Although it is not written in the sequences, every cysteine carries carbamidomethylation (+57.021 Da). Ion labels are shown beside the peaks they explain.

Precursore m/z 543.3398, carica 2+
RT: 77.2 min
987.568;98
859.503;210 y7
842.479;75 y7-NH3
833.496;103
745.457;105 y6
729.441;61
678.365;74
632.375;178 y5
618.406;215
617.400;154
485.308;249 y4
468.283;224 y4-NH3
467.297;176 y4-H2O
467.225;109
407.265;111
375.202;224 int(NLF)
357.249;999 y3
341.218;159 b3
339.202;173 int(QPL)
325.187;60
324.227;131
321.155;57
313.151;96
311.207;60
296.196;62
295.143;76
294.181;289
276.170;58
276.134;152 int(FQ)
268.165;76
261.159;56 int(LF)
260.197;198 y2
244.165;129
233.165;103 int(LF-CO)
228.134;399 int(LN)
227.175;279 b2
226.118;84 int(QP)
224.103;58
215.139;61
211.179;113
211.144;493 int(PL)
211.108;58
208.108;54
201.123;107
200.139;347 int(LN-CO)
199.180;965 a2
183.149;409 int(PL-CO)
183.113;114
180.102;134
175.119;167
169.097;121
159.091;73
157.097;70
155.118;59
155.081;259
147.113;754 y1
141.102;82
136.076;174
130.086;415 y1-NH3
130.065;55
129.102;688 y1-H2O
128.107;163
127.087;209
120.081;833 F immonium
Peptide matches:
1. LLNLFQPLK, confident, 99%
Chemical formula: C53H88N12O12
Monoisotopic mass: 1084.6645 Da
Matched intensity: 68%
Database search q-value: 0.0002
From protein: Cobyrinic acid a,c-diamide synthase, putative (TDE_2658, Q73JB7)
Position in protein: 215-223
Neutral mass: 1084.665 Da
Stretches of unproven order: none

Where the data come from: Sample organism: Treponema denticola ATCC 35405. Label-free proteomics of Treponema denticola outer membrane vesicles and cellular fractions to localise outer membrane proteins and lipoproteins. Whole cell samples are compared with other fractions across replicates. Sample conditions: strain: ATCC 35405. Enzymatic digestion was performed using trypsin. Measurements were performed with Q Exactive as the instrument.